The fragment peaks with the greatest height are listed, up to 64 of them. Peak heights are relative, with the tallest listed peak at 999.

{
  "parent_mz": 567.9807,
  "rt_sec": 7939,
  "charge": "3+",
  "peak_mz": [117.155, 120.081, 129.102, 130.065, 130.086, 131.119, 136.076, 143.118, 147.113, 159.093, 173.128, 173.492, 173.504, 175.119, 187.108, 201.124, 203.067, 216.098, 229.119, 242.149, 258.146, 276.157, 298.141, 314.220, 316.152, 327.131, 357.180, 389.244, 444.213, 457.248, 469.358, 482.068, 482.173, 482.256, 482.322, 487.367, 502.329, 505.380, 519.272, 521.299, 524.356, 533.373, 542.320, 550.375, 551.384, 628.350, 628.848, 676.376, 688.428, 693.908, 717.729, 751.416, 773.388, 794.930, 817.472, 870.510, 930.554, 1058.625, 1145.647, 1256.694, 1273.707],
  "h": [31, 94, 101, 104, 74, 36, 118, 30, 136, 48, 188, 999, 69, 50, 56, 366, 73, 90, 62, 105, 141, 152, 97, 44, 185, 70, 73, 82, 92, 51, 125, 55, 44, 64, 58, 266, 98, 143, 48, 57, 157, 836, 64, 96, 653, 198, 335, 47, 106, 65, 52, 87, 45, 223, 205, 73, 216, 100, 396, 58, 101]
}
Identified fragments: 129.102 (y1-H2O), 130.086 (y1-NH3), 147.113 (y1), 173.128 (a2), 201.124 (b2), 203.067 (internal SD), 216.098 (internal QS), 229.119 (internal DI), 242.149 (internal IQ), 258.146 (y2-H2O), 276.157 (y2), 298.141 (b3-H2O), 316.152 (b3), 357.180 (internal DIQ), 389.244 (y3), 444.213 (internal SDIQ), 502.329 (y4), 521.299 (y8-NH3 2+), 542.320 (internal LEK[+58.0055]L), 628.350 (y10-H2O 2+), 628.848 (y10-NH3 2+), 688.428 (y5), 693.908 (y11 2+), 751.416 (y12 2+), 794.930 (y13 2+), 817.472 (y6), 930.554 (y7), 1058.625 (y8), 1145.647 (y9), 1256.694 (y10-NH3), 1273.707 (y10)
Assignment: ISDIQSQLEK[+58.0055]LIEK
ID confidence: leaning, 75%
Neutral mass: 1700.920 Da

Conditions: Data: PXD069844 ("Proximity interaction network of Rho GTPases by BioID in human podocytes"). Sample species: Homo sapiens. The sample: material: immortalized podocytes, streptavidin pulldown; treatment: BioID bait Cdc42; genotype: wild type. Protease used: trypsin. The peptides were measured on Orbitrap Fusion.